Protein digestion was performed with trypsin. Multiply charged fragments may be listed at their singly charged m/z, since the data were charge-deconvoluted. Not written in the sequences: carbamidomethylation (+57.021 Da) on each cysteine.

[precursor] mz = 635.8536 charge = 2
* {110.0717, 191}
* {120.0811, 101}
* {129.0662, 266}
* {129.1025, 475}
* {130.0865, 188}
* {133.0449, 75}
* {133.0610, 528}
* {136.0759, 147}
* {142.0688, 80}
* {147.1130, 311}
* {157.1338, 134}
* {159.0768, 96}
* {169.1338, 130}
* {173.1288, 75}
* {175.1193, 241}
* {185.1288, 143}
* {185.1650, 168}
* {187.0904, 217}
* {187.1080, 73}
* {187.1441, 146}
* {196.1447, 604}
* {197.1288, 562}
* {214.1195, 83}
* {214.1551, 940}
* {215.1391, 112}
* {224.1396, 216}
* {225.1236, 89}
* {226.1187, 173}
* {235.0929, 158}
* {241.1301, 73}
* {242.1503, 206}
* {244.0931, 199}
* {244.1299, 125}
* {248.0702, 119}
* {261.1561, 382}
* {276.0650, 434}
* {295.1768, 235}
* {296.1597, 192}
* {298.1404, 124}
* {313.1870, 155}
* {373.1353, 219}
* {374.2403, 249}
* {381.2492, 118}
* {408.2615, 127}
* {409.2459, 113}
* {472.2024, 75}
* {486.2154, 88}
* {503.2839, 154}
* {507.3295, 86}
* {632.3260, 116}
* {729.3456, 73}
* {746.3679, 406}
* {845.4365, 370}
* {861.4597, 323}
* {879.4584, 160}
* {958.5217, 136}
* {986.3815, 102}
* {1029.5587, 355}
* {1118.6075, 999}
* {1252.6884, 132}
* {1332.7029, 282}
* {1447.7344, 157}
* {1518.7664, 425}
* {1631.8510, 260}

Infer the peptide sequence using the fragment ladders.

Precursor record: m/z 635.8536 | charge 2+ | neutral mass 1269.693 Da.

y ladder as read from the C-terminus, with water plus a proton (19.018) as the base:
y1 147.1130: +128.0952 = K
y2 261.1561: +114.0431 = N
y3 374.2403: +113.0842 = L/I
y4 503.2839: +129.0436 = E
y5 632.3260: +129.0421 = E
y6 746.3679: +114.0419 = N
y7 845.4365: +99.0686 = V
y8 958.5217: +113.0852 = L/I
y9 1029.5587: +71.0370 = A
Subtracting the last y ion from MH+: 241.14 = a gap (could be L/I + Q, in either order)

Beginning at a proton (1.007), read the b ions from the N-terminus:
b2 242.1503: +241.1430 = a gap (could be L/I + Q, in either order)
b3 313.1870: +71.0367 = A

These singly charged ions give only part of the sequence: <gap 241.1430>ALVNEELNK. Any L could be I.

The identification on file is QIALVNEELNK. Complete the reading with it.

241.1430 Da is QI, whose residues add up to 241.143.
Peptide mass: 1269.693 Da (calculated).

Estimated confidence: 0.99
What each peak is:
214.1551 a2
129.1025 y1-H2O
746.3679 y6
261.1561 y2
845.4365 y7
1029.5587 y9
147.1130 y1
374.2403 y3
295.1768 b3-H2O
373.1353 int(NEE)
224.1396 b2-H2O
242.1503 b2
296.1597 b3-NH3
130.0865 y1-NH3
879.4584 b8-H2O
313.1870 b3
503.2839 y4
958.5217 y8
408.2615 b4-H2O
244.1299 y2-NH3
632.3260 y5
409.2459 b4-NH3
225.1236 b2-NH3
507.3295 b5-H2O
472.2024 int(VNEE)
729.3456 y6-NH3